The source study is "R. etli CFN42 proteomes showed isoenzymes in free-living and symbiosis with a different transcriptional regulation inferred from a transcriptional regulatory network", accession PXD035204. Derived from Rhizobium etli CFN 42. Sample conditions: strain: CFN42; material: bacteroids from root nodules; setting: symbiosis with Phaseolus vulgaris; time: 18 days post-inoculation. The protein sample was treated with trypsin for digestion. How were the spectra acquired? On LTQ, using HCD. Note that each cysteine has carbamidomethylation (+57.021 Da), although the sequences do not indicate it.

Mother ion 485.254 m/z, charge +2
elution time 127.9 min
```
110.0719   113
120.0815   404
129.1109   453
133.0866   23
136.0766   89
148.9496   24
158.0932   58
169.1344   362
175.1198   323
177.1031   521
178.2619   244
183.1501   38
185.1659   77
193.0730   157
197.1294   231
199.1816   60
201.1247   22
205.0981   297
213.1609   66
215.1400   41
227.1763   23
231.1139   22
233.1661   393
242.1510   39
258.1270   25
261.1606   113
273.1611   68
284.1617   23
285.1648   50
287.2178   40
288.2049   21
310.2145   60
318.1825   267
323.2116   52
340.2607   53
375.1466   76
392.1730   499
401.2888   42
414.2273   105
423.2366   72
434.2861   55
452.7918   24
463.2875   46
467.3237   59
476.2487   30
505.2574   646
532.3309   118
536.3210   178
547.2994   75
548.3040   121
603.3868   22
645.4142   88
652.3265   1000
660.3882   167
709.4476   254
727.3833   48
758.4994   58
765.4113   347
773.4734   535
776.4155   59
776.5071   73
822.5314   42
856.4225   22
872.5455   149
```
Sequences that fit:
- GFLFIGCR	99%
Modifications: only the fixed ones | Chemical formula: C45H68N12O10S | Monoisotopic mass: 968.4902 Da | Share of listed intensity explained: 50% | Bond coverage: 5 of 7 | Observed mass: 968.493 Da | Residues whose order the peaks leave open: G1-F2, G6-C7
Assigned peaks: F immonium at 120.0815, y1-NH3 at 158.0932, y1 at 175.1198, a2 at 177.1031, b2 at 205.0981, int. FL-CO at 233.1661, int. FL at 261.1606, b3 at 318.1825, y3-NH3 at 375.1466, y3 at 392.1730, p-H2O++ at 476.2487, y4 at 505.2574, y5 at 652.3265, y6 at 765.4113